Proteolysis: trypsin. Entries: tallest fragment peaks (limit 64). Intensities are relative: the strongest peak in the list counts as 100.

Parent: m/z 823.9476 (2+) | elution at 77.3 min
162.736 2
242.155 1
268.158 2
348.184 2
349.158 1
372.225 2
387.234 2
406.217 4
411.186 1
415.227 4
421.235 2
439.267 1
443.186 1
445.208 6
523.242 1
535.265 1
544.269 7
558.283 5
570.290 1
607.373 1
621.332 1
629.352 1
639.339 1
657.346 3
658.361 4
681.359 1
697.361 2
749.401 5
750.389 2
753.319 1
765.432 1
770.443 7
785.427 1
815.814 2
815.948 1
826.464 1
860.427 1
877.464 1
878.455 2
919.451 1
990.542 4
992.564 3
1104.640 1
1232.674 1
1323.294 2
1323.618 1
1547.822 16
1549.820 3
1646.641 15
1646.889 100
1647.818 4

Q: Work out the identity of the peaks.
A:
y5 535.27
y7 749.40
y8 877.46
y9 990.54
y11 1232.67
y14 1547.82
b4 415.23
b5 544.27
b7 770.44
y8-NH3 860.43
y12-H2O 2+ 681.36
b6-H2O 639.34
p 1646.89
internal PAFE 445.21

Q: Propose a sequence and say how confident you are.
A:
- VPAFELIQTIETSAK, probability 99%

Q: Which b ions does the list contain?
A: b4, b5 and b7.